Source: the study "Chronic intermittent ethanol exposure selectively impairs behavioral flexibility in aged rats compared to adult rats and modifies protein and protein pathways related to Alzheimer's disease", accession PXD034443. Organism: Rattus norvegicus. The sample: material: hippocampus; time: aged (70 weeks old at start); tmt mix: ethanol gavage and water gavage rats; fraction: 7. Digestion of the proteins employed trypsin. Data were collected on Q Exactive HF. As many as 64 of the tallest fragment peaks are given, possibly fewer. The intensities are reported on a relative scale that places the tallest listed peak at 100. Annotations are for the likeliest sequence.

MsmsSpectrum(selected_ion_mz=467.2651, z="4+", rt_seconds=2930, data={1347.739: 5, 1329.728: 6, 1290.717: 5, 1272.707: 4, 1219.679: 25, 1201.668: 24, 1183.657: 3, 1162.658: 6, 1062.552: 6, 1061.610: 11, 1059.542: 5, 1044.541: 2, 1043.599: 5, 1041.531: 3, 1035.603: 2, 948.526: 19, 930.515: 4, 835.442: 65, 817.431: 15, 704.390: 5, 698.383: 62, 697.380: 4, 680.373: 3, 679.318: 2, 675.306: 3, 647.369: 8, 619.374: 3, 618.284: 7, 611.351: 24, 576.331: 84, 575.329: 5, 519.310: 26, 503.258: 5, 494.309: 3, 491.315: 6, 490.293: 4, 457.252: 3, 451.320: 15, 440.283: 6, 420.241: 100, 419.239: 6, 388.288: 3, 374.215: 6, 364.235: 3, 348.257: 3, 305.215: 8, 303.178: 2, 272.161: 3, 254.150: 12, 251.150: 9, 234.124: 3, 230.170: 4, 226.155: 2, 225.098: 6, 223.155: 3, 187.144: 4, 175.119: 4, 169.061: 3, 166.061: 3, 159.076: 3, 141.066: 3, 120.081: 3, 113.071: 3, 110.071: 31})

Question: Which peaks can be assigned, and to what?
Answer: 451.320 (y1 +K(+304.21)), 611.351 (y2 +C(+57.02)), 698.383 (y3 +S), 835.442 (y4 +H), 948.526 (y5 +L), 1061.610 (y6 +L), 1162.658 (y7 +T), 1219.679 (y8 +G), 1290.717 (y9 +A), 1347.739 (y10 +G), 420.241 (b1 +(+304.21)-D), 519.310 (b2 +V), 576.331 (b3 +G), 647.369 (b4 +A), 704.390 (b5 +G), 680.373 (y3-18), 817.431 (y4-18), 930.515 (y5-18), 1043.599 (y6-18), 1201.668 (y8-18), 1272.707 (y9-18), 1329.728 (y10-18), 491.315 (a2), 619.374 (a4), 141.066 (int. GT-18), 159.076 (int. GT), 223.155 (int. LH-28), 225.098 (int. HS), 251.150 (int. LH), 254.150 (int. GTL-18), 272.161 (int. GTL), 364.235 (int. LLH), 110.071 (H immonium), 305.215 (intact tag)

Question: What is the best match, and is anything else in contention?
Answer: (+304.21)-DVGAGTLLHSC(+57.02)K(+304.21) 0.99